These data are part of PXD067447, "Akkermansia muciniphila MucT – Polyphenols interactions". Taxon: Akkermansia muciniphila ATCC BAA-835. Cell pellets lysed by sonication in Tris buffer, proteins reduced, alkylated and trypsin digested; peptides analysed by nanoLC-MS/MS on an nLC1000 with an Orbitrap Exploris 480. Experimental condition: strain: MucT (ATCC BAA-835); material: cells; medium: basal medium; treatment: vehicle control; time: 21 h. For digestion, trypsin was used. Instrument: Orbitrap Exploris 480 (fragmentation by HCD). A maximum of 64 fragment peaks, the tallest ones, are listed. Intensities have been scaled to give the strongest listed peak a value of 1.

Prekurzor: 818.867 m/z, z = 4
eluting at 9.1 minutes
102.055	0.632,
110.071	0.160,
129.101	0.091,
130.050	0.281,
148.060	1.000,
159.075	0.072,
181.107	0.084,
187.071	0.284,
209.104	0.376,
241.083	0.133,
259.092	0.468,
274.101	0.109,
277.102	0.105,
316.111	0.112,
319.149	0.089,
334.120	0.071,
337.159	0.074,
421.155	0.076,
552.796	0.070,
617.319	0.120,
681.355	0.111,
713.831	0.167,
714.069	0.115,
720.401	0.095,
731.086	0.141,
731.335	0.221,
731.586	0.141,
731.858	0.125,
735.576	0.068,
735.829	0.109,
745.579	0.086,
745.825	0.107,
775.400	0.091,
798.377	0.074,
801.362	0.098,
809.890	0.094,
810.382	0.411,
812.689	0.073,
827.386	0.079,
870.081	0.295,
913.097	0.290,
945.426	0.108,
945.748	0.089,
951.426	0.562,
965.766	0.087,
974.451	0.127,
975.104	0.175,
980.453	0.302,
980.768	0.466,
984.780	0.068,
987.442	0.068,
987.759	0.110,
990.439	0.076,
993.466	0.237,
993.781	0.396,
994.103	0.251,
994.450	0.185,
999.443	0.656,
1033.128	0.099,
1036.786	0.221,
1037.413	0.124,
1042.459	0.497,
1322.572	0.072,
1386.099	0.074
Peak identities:
ion	m/z
y1 +E	148.060
y2 +E	277.102
y3 +G	334.120
y4 +S	421.155
b2 +HA	209.104
b3 +Q	337.159
b7	720.401
b10^2 +QQQ	552.796
b11^2 +E	617.319
b12^2 +K	681.355
b14^2 +TS	775.400
b23^3	870.081
b24^3 +E	913.097
b25^3 +D	951.426
b26^3 +S	980.453
b27^3 +G	999.443
b28^3 +E	1042.459
y1-H2O	130.050
y2-H2O	259.092
y3-H2O	316.111
b3-H2O	319.149
a2	181.107
int. GE-CO	159.075
int. GE	187.071
int. SGE	274.101
Imm-E	102.055
Imm-H	110.071
Likeliest peptide: HAQKAALQQQEKTSSPEEERDSEEDSGEE, probability 0.90
Modified residues: none
Chemical formula: C130H206N40O59
Theoretical neutral mass: 3271.4349 Da
Explained intensity: 57%
Source protein: Uncharacterized protein (Amuc_1129, B2UR70)
Location: 245-273
Organism: Akkermansia muciniphila
Residues the ladder does not order: H1-A2, K4-L7, T13-S14, S15-E23